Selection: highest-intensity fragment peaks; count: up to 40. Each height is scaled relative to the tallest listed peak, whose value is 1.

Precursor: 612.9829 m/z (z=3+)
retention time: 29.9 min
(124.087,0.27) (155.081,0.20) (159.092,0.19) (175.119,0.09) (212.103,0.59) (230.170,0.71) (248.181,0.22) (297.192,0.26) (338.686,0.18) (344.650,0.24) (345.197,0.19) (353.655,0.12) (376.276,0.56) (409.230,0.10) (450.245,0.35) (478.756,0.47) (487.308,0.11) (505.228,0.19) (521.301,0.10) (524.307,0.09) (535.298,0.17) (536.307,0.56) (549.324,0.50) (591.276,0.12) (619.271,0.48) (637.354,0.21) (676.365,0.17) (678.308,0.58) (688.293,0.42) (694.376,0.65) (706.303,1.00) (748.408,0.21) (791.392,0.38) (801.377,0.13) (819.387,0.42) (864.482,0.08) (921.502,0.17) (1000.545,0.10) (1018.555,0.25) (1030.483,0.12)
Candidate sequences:
1. [+229.1629]-DC[+57.0215]NSLPGGLGTC[+57.0215]K[+229.1629]	99%
Mods: a TMT 6/10/11-plex tag on the N-terminus, carbamidomethylation on C2, carbamidomethylation on C12 and a TMT 6/10/11-plex tag on K13
Error: -0.4 ppm
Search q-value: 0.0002
Organism: Rattus norvegicus
Residues the ladder does not order: none
Identified fragments:
(124.087,0.27)[none] (155.081,0.20)[int. PG] (159.092,0.19)[none] (175.119,0.09)[none] (212.103,0.59)[int. PGG] (230.170,0.71)[intact tag] (248.181,0.22)[none] (297.192,0.26)[none] (338.686,0.18)[y4-H2O++] (344.650,0.24)[none] (345.197,0.19)[b1+] (353.655,0.12)[none] (376.276,0.56)[y1+] (409.230,0.10)[none] (450.245,0.35)[none] (478.756,0.47)[none] (487.308,0.11)[none] (505.228,0.19)[b2+] (521.301,0.10)[none] (524.307,0.09)[none] (535.298,0.17)[none] (536.307,0.56)[y2+] (549.324,0.50)[none] (591.276,0.12)[a3+] (619.271,0.48)[b3+] (637.354,0.21)[y3+] (676.365,0.17)[y4-H2O+] (678.308,0.58)[a4+] (688.293,0.42)[b4-H2O+] (694.376,0.65)[y4+] (706.303,1.00)[b4+] (748.408,0.21)[none] (791.392,0.38)[a5+] (801.377,0.13)[b5-H2O+] (819.387,0.42)[b5+] (864.482,0.08)[y6+] (921.502,0.17)[y7+] (1000.545,0.10)[y8-H2O+] (1018.555,0.25)[y8+] (1030.483,0.12)[b8+]

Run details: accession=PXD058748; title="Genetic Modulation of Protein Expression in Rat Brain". Sample: Rattus norvegicus. Recorded for this sample: material: whole brain. Digestion was done with trypsin. Instrument = Orbitrap Fusion; fragmentation = HCD.